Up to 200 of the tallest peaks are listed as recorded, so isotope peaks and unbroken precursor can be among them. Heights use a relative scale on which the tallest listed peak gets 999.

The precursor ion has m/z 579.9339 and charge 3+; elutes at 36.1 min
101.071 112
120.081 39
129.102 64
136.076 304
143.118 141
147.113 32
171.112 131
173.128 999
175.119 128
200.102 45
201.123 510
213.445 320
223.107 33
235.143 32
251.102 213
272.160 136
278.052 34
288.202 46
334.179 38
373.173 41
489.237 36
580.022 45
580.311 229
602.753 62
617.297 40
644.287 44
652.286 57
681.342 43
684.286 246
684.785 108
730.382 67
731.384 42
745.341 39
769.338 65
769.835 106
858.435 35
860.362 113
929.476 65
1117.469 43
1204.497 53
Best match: TVAVYSEQDTGQM[+15.9949]HR
Est. probability: 99%
Mods: oxidation on M13
Molecular formula: C71H112N22O27S
Monoisotopic mass: 1736.7788 Da
Mass error: +0.6 ppm
Neutral mass: 1736.780 Da
Labelled peaks:
* 101.07 = imm(Q)
* 136.08 = imm(Y)
* 143.12 = internal-VA-CO
* 171.11 = internal-VA
* 173.13 = a_2
* 175.12 = y_1
* 201.12 = b_2
* 223.11 = internal-YS-CO
* 251.10 = internal-YS
* 272.16 = b_3
* 334.18 = internal-AVY
* 373.17 = y_6²⁺
* 602.75 = y_10²⁺
* 644.29 = y_5
* 652.29 = y_11-CH4SO²⁺
* 681.34 = y_6-CH4SO
* 684.29 = y_11²⁺
* 684.79 = y_11²⁺ 13C
* 745.34 = y_6
* 769.34 = y_13²⁺
* 769.84 = y_13²⁺ 13C
* 860.36 = y_7
* 1117.47 = y_9
* 1204.50 = y_10

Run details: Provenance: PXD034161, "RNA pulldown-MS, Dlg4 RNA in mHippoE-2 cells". Sample origin: Mus musculus. Sample details: strain: mHippoE-2; material: hippocampal cell line lysate; extract: RNA pulldown, streptavidin-agarose, biotin elution. The peptides come from proteins digested with trypsin. Instrument used: Q Exactive HF.